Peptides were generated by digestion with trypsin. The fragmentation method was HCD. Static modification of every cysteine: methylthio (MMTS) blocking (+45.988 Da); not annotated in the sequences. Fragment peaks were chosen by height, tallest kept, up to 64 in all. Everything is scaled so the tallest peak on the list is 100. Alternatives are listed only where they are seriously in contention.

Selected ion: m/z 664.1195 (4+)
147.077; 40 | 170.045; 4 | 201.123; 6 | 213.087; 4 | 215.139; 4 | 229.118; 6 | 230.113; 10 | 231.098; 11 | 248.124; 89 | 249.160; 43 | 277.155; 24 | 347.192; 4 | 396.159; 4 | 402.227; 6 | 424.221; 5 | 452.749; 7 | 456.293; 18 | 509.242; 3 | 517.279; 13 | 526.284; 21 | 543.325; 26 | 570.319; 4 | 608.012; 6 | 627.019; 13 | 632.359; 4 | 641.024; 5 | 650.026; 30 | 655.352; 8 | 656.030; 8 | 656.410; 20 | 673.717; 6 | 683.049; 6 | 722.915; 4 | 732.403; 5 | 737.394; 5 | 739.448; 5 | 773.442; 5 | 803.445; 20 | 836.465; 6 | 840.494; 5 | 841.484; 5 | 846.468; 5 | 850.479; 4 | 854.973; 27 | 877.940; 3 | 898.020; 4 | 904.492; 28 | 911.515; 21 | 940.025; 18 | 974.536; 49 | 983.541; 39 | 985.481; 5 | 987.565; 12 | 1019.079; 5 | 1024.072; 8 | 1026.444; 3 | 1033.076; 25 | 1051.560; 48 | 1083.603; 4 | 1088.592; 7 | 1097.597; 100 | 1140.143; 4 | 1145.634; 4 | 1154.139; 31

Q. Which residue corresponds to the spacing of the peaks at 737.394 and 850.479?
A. gap=113.085; residue=leucine or isoleucine (L/I); residue mass=113.084

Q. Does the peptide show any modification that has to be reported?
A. No, there is none to report.

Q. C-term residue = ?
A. Residue: glutamine (Q).

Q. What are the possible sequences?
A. KTQLEHILLRPDTYIGSVELVTQ, confident, 99%

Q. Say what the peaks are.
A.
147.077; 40 y1 | 170.045; 4 none | 201.123; 6 VT internal | 213.087; 4 PD internal | 215.139; 4 none | 229.118; 6 VE internal | 230.113; 10 y2-H2O | 231.098; 11 y2-NH3 | 248.124; 89 y2 | 249.160; 43 YI-CO internal | 277.155; 24 YI internal | 347.192; 4 y3 | 396.159; 4 none | 402.227; 6 none | 424.221; 5 none | 452.749; 7 none | 456.293; 18 none | 509.242; 3 none | 517.279; 13 none | 526.284; 21 none | 543.325; 26 none | 570.319; 4 b14+++ | 608.012; 6 b15+++ | 627.019; 13 b16+++ | 632.359; 4 none | 641.024; 5 none | 650.026; 30 none | 655.352; 8 none | 656.030; 8 b17+++ | 656.410; 20 none | 673.717; 6 none | 683.049; 6 none | 722.915; 4 b12++ | 732.403; 5 none | 737.394; 5 b6 | 739.448; 5 none | 773.442; 5 b13++ | 803.445; 20 none | 836.465; 6 b22+++ | 840.494; 5 none | 841.484; 5 none | 846.468; 5 none | 850.479; 4 b7 | 854.973; 27 b14++ | 877.940; 3 none | 898.020; 4 none | 904.492; 28 none | 911.515; 21 b15++ | 940.025; 18 b16++ | 974.536; 49 b17-H2O++ | 983.541; 39 b17++ | 985.481; 5 none | 987.565; 12 none | 1019.079; 5 none | 1024.072; 8 b18-H2O++ | 1026.444; 3 none | 1033.076; 25 b18++ | 1051.560; 48 none | 1083.603; 4 none | 1088.592; 7 b19-H2O++ | 1097.597; 100 b19++ | 1140.143; 4 none | 1145.634; 4 b20-NH3++ | 1154.139; 31 b20++

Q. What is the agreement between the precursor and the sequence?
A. The calculated m/z is 664.1194, so the error is +0.1 ppm.